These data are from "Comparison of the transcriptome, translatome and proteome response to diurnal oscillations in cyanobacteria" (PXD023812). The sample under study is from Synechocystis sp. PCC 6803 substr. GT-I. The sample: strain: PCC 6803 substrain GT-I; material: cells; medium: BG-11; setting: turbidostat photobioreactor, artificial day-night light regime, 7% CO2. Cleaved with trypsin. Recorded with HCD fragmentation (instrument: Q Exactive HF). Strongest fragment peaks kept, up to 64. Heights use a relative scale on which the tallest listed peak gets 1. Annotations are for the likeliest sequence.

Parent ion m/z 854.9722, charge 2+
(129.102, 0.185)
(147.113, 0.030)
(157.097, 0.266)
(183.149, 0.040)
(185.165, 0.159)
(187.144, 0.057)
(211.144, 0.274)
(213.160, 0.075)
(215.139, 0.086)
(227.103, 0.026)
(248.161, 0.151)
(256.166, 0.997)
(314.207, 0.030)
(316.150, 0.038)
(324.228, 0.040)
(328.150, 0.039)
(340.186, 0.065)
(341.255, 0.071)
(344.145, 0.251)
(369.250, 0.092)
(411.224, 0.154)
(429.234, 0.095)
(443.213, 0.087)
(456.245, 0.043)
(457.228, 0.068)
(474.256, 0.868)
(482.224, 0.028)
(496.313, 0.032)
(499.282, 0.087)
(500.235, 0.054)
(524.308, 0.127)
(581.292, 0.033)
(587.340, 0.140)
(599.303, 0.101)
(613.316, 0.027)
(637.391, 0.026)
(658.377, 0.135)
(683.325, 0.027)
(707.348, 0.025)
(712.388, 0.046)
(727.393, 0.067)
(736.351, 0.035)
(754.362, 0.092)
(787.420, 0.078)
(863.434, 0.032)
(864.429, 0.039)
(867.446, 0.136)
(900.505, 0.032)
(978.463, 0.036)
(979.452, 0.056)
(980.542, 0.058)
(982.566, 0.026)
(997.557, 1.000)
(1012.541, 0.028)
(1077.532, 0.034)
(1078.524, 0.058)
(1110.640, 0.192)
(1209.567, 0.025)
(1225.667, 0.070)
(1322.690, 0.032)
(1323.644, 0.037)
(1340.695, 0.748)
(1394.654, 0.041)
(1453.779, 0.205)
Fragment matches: y1 +K at 147.113, y2 +T at 248.161, y4 +PE at 474.256, y5 +L at 587.340, y6 +A at 658.377, y7 +E at 787.420, y8 +L at 900.505, y9 +P at 997.557, y9^2 at 499.282, y10 +I at 1110.640, y11 +D at 1225.667, y12 +N[+0.9840] at 1340.695, y13 +I at 1453.779, y13^2 at 727.393, b2 +GV at 157.097, b3 +V at 256.166, b4 +I at 369.250, b6 +N[+0.9840]D at 599.303, b7 +I at 712.388, y4-H2O at 456.245, y4-NH3 at 457.228, y12-H2O at 1322.690, b6-H2O at 581.292, a2 at 129.102, a4 at 341.255, int(IP-CO) at 183.149, int(VI-CO) at 185.165, int(IP) at 211.144, int(VI) at 213.160, int(PE) at 227.103, int(IPL) at 324.228, int(PET) at 328.150, int(PLE) at 340.186, int(IN[+0.9840]D) at 344.145, int(PLEA) at 411.224, int(VIN[+0.9840]D) at 443.213, int(PLEAL) at 524.308
Candidates:
#1 GVVIN[+0.9840]DIPLEALPETK	near certain, 99%
PTMs: deamidation on N5
Formula: C77H129N17O26
Theoretical neutral mass: 1707.9295 Da
Backbone bonds with an ion: 13 of 15
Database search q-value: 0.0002
Protein match: Uncharacterized protein slr0039 (slr0039, Q55458)
Residues: 170-185
Precursor neutral mass: 1707.930 Da
Order not fixed by the main ion series: G1-V2, P13-E14